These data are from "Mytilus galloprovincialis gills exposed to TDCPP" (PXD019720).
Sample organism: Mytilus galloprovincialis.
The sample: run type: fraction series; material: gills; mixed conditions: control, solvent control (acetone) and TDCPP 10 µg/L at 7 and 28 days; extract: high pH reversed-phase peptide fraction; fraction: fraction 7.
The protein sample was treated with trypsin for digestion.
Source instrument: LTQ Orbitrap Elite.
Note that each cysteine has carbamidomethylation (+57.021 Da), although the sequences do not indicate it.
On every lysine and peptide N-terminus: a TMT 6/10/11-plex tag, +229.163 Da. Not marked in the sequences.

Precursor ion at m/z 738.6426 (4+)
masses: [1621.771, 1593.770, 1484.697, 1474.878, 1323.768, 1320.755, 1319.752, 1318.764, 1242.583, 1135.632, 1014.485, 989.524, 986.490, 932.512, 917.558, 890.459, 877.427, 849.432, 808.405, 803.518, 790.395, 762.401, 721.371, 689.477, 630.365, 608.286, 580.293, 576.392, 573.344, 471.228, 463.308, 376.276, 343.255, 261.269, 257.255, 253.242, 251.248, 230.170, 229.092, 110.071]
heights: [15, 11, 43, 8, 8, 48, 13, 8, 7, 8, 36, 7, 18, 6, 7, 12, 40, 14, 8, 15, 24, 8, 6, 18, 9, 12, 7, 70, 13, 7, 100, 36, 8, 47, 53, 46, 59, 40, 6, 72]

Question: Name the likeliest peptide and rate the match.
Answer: TLEGCSHPMLEHLSVNNNLISK
Reliability: almost certain, 99%

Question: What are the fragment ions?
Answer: {"y1": 376.276, "y2": 463.308, "y3": 576.392, "y4": 689.477, "y5": 803.518, "y6": 917.558, "b3": 573.344, "b4": 630.365, "b5": 790.395, "b6": 877.427, "b7": 1014.485, "b9": 1242.583, "b11": 1484.697, "b12": 1621.771, "a5": 762.401, "a6": 849.432, "a7": 986.490, "a12": 1593.770, "internal-NN": 229.092, "internal-PMLE": 471.228, "internal-PMLEH": 608.286, "internal-PMLEHL": 721.371, "H immonium": 110.071, "tag ion": 230.170}

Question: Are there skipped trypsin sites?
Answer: Zero.

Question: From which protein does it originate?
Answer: Leucine-rich repeat-containing protein 23 (MGAL_10B078469, A0A8B6G4D5), residues 154 to 175 (shared; other genes: 1).

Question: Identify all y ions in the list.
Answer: y1, y2, y3, y4, y5 and y6.